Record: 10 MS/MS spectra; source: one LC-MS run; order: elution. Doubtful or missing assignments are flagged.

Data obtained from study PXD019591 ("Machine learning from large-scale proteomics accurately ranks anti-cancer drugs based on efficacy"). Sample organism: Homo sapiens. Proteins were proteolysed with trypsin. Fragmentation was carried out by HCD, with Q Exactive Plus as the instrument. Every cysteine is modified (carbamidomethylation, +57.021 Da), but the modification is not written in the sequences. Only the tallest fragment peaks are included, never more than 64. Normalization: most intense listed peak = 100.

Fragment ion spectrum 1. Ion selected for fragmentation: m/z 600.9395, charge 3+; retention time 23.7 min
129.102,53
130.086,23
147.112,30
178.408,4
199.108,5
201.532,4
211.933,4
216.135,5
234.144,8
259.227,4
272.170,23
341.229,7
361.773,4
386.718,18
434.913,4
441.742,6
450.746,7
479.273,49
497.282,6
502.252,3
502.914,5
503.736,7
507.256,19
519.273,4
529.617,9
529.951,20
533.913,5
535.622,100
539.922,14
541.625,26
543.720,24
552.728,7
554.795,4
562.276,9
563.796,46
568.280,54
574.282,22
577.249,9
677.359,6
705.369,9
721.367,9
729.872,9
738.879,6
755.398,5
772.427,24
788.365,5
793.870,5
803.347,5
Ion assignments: {"y1 +K": 147.11, "y2 +S": 234.14, "y5 +PST": 519.27, "y7 +PR": 772.43, "y7++": 386.72, "y8++ +Q": 450.75, "y10++ +PE": 563.80, "b3 +LAR": 341.23, "y1-H2O": 129.10, "y1-NH3": 130.09, "y2-H2O": 216.14, "y5-NH3": 502.25, "y7-NH3": 755.40, "y8-H2O++": 441.74, "y10-H2O++": 554.80, "b5-H3PO4": 577.25, "b7-H3PO4": 803.35, "prec-H3PO4+++": 568.28, "internal QPRP": 479.27, "internal PEQPRP": 705.37}
Interpretation: LARS[+79.9663]S[+79.9663]PEQPRPSTSK
Confidence: 0.99
Modified residues: phosphorylation on S4 and phosphorylation on S5; Formula: C68H119N23O30P2; Monoisotopic mass: 1799.7968 Da; Backbone bonds with an ion: 7 of 14; Organism: Homo sapiens; Stretches of unproven order: L1-R3, P6-E7, P9-R10, P11-T13

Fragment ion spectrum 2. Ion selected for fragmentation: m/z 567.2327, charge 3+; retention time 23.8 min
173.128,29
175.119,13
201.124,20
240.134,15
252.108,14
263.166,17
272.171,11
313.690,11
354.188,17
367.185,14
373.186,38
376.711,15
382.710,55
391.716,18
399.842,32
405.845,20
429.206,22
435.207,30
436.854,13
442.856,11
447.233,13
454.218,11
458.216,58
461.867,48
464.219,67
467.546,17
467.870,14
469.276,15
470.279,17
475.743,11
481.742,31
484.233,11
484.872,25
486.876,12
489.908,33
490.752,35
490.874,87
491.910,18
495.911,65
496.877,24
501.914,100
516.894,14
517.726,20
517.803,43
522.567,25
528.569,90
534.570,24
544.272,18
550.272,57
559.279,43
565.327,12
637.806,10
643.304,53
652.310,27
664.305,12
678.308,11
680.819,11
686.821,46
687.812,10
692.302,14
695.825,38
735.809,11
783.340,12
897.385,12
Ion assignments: {"y1 +R": 175.12, "y2 +P": 272.17, "y4++ +PR": 263.17, "y5++ +T": 313.69, "y7-H3PO4++": 391.72, "b3-H3PO4": 240.13, "prec-H3PO4+++": 534.57}
Interpretation: LS[+79.9663]GEHSES[+79.9663]STPRPR
Confidence: 0.25
Other candidates: LS[+79.9663]GEHSESS[+79.9663]TPRPR - 0.15; LSGEHS[+79.9663]ES[+79.9663]STPRPR - 0.15; LSGEHS[+79.9663]ESS[+79.9663]TPRPR - 0.10
Too few site-determining ions to place the modification firmly.

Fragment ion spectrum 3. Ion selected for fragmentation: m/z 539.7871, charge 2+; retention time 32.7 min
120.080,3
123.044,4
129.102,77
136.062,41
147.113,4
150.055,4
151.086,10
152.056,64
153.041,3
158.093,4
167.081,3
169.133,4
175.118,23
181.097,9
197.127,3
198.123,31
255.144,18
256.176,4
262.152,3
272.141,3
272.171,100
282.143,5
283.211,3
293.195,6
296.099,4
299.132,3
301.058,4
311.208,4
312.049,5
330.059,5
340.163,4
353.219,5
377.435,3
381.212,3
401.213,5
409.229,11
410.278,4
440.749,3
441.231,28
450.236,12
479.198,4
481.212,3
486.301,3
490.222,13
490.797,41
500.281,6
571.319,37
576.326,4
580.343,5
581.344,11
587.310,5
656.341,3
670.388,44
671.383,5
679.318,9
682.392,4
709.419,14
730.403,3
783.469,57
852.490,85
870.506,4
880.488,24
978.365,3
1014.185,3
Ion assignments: {"y1 +R": 175.12, "y2 +P": 272.17, "y3 +E": 401.21, "y4 +V": 500.28, "y5 +A": 571.32, "y6 +V": 670.39, "y7 +I": 783.47, "b2 +KS[+79.9663]": 296.10, "y1-NH3": 158.09, "y2-NH3": 255.14, "y8-H3PO4": 852.49, "b2-H3PO4": 198.12, "b3-H3PO4": 311.21, "b4-H3PO4": 410.28, "b7-H3PO4": 709.42, "prec-H3PO4++": 490.80}
Interpretation: KS[+79.9663]IVAVEPR
Confidence: 0.99
Modified residues: phosphorylation on S2; Formula: C44H80N13O16P; Monoisotopic mass: 1077.5584 Da; Backbone bonds with an ion: 7 of 8; Organism: Homo sapiens; Stretches of unproven order: K1-S2

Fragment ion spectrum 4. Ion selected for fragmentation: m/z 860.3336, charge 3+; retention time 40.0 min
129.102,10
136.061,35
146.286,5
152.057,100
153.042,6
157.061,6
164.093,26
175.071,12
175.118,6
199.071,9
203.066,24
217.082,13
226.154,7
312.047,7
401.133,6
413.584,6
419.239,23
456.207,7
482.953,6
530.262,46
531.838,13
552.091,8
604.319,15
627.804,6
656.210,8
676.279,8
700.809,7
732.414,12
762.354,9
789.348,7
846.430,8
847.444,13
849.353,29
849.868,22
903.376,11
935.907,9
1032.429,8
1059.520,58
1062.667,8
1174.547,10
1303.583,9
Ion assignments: {"y1 +R": 175.12, "y3 +PF": 419.24, "y5 +NA": 604.32, "y6 +K": 732.41, "y7 +D": 847.44, "y9 +PD": 1059.52, "y9++": 530.26, "y10 +D": 1174.55, "y11 +E": 1303.58, "b2 +SD": 203.07, "b7": 676.28, "y12-H2O++": 700.81, "y16-H3PO4++": 903.38, "b4-H2O": 401.13, "a2": 175.07, "internal DT-H2O": 199.07, "internal DT": 217.08, "internal PDDK": 456.21}
Interpretation: SDTDTGVCS[+79.9663]GTDEDPDDKNAPFR
Confidence: 0.65
Other candidates: SDTDTGVCSGT[+79.9663]DEDPDDKNAPFR - 0.25
Too few site-determining ions to place the modification firmly.
Organism: Homo sapiens

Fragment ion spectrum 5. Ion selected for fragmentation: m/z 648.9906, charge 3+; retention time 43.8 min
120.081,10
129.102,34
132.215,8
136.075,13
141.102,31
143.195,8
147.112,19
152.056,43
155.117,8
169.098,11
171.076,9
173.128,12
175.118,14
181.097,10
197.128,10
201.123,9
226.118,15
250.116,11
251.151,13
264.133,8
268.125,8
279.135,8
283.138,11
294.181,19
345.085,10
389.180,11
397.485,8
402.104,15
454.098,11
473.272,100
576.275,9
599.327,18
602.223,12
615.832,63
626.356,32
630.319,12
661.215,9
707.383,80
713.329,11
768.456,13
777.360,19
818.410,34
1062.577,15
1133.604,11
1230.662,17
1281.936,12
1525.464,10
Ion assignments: {"y1 +K": 147.11, "y4 +PQT": 473.27, "y6 +PH": 707.38, "y10": 1062.58, "y11 +A": 1133.60, "y12 +P": 1230.66, "y12++": 615.83, "b2 +IS": 201.12, "b5 +TY[+79.9663]G": 602.22, "y1-H2O": 129.10, "y7-NH3": 818.41, "a2": 173.13, "internal PA-CO": 141.10, "internal PA": 169.10, "internal QP": 226.12, "internal PAGG": 283.14, "internal TY[+79.9663]": 345.09, "internal TY[+79.9663]G": 402.10, "Imm-Y": 136.08}
Interpretation: ISTY[+79.9663]GLPAGGIQPHPQTK
Confidence: 0.60
Other candidates: IST[+79.9663]YGLPAGGIQPHPQTK - 0.25
Too few site-determining ions to place the modification firmly.
Organism: Homo sapiens

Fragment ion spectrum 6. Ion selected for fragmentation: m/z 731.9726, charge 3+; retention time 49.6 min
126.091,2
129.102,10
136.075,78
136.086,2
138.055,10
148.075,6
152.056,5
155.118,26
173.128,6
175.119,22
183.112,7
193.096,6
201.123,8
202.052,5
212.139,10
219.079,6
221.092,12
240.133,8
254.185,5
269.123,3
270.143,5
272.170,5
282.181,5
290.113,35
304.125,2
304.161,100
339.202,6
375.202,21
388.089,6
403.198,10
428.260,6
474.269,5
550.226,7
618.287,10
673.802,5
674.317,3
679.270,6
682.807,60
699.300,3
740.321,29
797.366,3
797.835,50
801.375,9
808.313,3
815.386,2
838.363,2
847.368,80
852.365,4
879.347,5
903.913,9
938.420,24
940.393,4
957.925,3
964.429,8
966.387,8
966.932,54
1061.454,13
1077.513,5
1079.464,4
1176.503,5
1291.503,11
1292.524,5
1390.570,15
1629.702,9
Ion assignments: {"y1 +R": 175.12, "y2 +E": 304.16, "y4 +MD": 550.23, "y5 +E": 679.27, "y6 +E": 808.31, "y7 +A": 879.35, "y8 +S": 966.39, "y9 +L": 1079.46, "y10++ +R": 618.29, "y11++ +E": 682.81, "y12++ +D": 740.32, "y13++ +D": 797.84, "y14++ +V": 847.37, "y15++ +I": 903.91, "b2 +YG": 221.09, "b3 +S[+79.9663]": 388.09, "y9-H2O": 1061.45, "y11-H2O++": 673.80, "y14-H2O++": 838.36, "y16-H3PO4++": 938.42, "y17-H3PO4++": 966.93, "b3-H3PO4": 290.11, "b4-H3PO4": 403.20, "a2": 193.10, "internal LS-CO": 173.13, "internal LS-H2O": 183.11, "internal LS": 201.12, "internal RLSA": 428.26, "Imm-Y": 136.08}
Interpretation: YGS[+79.9663]IVDDERLSAEEMDER
Confidence: 0.99
Modified residues: phosphorylation on S3; Formula: C86H137N24O39PS; Monoisotopic mass: 2192.8933 Da; Backbone bonds with an ion: 15 of 17; Organism: Homo sapiens; Stretches of unproven order: Y1-G2, M15-D16

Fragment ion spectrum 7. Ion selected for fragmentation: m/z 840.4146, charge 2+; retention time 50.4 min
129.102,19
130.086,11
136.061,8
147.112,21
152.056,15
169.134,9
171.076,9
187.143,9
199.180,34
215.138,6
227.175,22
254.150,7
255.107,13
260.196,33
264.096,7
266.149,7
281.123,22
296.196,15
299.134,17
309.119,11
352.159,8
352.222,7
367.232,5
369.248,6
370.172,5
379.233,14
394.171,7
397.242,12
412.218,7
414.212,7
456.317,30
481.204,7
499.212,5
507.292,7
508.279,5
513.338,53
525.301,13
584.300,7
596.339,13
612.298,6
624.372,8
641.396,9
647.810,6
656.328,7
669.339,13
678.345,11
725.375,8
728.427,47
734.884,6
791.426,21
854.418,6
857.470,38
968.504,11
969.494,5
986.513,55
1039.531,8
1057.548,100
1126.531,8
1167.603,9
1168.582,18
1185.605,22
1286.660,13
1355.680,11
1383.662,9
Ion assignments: {"y1 +K": 147.11, "y2 +L": 260.20, "y4 +PV": 456.32, "y5 +G": 513.34, "y6 +Q": 641.40, "y7 +S": 728.43, "y8 +E": 857.47, "y9 +E": 986.51, "y10 +A": 1057.55, "y11 +Q": 1185.61, "y12 +T": 1286.66, "b2 +LL": 227.18, "b3 +S[+79.9663]": 394.17, "y1-H2O": 129.10, "y1-NH3": 130.09, "y6-NH3": 624.37, "y9-H2O": 968.50, "y9-NH3": 969.49, "y10-H2O": 1039.53, "y11-H2O": 1167.60, "y11-NH3": 1168.58, "y11-H2O++": 584.30, "y13-H3PO4": 1355.68, "y13-H3PO4++": 678.35, "y14-H3PO4++": 734.88, "b3-H3PO4": 296.20, "b4-H3PO4": 397.24, "b5-H3PO4": 525.30, "b6-H3PO4": 596.34, "b7-H3PO4": 725.38, "b8-H3PO4": 854.42, "b11-H3PO4": 1126.53, "a2": 199.18, "prec-H3PO4++": 791.43, "internal GPV": 254.15, "internal GPVL": 367.23, "internal SQGP": 370.17}
Interpretation: LLS[+79.9663]TQAEESQGPVLK
Confidence: 0.99
Modified residues: phosphorylation on S3; Formula: C69H119N18O28P; Monoisotopic mass: 1678.8179 Da; Backbone bonds with an ion: 12 of 14; Organism: Homo sapiens; Stretches of unproven order: P12-V13

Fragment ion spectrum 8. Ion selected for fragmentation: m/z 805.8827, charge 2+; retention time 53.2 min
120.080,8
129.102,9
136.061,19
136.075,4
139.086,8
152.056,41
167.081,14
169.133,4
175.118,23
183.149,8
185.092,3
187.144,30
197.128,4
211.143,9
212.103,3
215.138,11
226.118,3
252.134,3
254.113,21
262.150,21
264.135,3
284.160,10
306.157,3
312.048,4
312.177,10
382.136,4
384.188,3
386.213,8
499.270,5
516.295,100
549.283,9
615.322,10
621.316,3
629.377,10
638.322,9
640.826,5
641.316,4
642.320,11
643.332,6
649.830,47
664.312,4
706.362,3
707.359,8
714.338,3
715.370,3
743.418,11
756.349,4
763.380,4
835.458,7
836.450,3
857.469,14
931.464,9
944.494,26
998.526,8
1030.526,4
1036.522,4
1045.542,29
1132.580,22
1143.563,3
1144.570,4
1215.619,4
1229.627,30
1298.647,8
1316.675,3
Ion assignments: {"y1 +R": 175.12, "y2 +M": 306.16, "y4 +PL": 516.30, "y5 +I": 629.38, "y6 +N": 743.42, "y7 +N": 857.47, "y8 +S": 944.49, "y9 +T": 1045.54, "y10 +S": 1132.58, "y11 +P": 1229.63, "y11++": 615.32, "b2 +TI": 215.14, "b3 +S[+79.9663]": 382.14, "y4-NH3": 499.27, "y12-H3PO4": 1298.65, "y12-H3PO4++": 649.83, "b2-H2O": 197.13, "b3-H3PO4": 284.16, "a2": 187.14, "internal PS-H2O": 167.08, "internal IP-CO": 183.15, "internal PS": 185.09, "internal IP": 211.14}
Interpretation: TIS[+79.9663]PSTSNNIPLMR
Confidence: 0.99
Modified residues: phosphorylation on S3; Formula: C64H112N19O25PS; Monoisotopic mass: 1609.7535 Da; Backbone bonds with an ion: 11 of 13; Stretches of unproven order: T1-I2, P11-L12

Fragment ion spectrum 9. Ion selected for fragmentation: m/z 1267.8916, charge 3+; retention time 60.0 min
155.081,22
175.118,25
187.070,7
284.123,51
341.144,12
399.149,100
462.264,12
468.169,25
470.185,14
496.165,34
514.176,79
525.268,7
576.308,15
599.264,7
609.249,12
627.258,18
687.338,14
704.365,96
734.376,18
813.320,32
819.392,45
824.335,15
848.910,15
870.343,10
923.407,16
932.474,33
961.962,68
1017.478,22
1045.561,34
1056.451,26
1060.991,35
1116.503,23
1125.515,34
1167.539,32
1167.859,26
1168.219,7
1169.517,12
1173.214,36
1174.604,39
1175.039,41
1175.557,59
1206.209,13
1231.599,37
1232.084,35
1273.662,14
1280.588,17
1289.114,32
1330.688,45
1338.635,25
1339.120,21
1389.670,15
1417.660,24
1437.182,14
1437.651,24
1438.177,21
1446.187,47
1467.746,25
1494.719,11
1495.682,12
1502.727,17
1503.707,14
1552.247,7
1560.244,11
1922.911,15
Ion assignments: {"y1 +R": 175.12, "y4 +SSI": 462.26, "y5 +N": 576.31, "y6 +Q": 704.37, "y7 +D": 819.39, "y8 +L": 932.47, "y9 +L": 1045.56, "y10 +E": 1174.60, "y11 +V": 1273.66, "y12 +G": 1330.69, "y13 +H": 1467.75, "y13++": 734.38, "y15++ +ND": 848.91, "y17 +PE": 1922.91, "y17++": 961.96, "b2 +AD": 187.07, "b3 +P": 284.12, "b4 +G": 341.14, "b5 +E": 470.19, "b8 +DDL": 813.32, "b9 +G": 870.34, "y6-NH3": 687.34, "y18-H2O++": 1017.48, "y19-H3PO4++": 1060.99, "y20-H3PO4++": 1125.52, "y21-H3PO4++": 1175.04, "y24-H3PO4++": 1338.64, "y26-H3PO4++": 1417.66, "y27-H3PO4++": 1446.19, "y28-H3PO4++": 1502.73, "y29-H3PO4++": 1560.24, "internal PG": 155.08, "internal DPGE": 399.15, "internal PGEDD": 514.18, "internal PGEDDL": 627.26}
Interpretation: ADPGEDDLGGTVDIVES[+79.9663]EPENDHGVELLDQNSSIR
Confidence: 0.99
Modified residues: phosphorylation on S17; Formula: C153H242N43O68P; Monoisotopic mass: 3800.6538 Da; Backbone bonds with an ion: 19 of 34; Stretches of unproven order: A1-D2, D6-L8, G10-E18, P19-E20, N21-D22, S32-I34

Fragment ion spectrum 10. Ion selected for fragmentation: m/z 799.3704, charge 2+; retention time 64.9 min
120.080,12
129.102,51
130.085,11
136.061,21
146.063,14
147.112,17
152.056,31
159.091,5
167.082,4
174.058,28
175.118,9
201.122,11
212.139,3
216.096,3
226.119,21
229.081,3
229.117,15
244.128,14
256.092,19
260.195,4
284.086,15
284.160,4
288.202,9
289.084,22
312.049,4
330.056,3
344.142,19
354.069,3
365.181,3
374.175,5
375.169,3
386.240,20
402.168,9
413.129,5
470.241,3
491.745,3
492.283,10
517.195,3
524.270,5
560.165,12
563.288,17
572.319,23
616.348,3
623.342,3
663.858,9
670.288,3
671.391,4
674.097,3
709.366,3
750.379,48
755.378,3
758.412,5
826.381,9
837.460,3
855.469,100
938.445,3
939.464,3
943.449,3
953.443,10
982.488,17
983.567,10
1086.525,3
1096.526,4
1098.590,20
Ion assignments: {"y1 +K": 147.11, "y2 +L": 260.20, "y5 +WGS[+79.9663]": 670.29, "y8 +PSV": 953.44, "b1 +[+42.0106]-M": 174.06, "b2 +D": 289.08, "b3 +L": 402.17, "b4 +D": 517.20, "y1-H2O": 129.10, "y1-NH3": 130.09, "y4-H3PO4": 386.24, "y5-H3PO4": 572.32, "y6-H3PO4": 671.39, "y7-H3PO4": 758.41, "y8-H3PO4": 855.47, "y9-H3PO4": 983.57, "y9-H3PO4++": 492.28, "y10-H3PO4": 1098.59, "y12-H3PO4++": 663.86, "a1": 146.06, "a3": 374.18, "prec-H3PO4++": 750.38, "internal DL-CO": 201.12, "internal DL": 229.12, "internal DK": 244.13, "internal PSV": 284.16, "internal DLD": 344.14, "internal PSVW": 470.24, "Imm-W": 159.09}
Interpretation: [+42.0106]-MDLDKPSVWGS[+79.9663]LK
Confidence: 0.98
Modified residues: acetylation on the N-terminus and phosphorylation on S11; Formula: C68H109N16O24PS; Monoisotopic mass: 1596.7259 Da; Backbone bonds with an ion: 8 of 12; Organism: Homo sapiens; Stretches of unproven order: P6-V8, W9-S11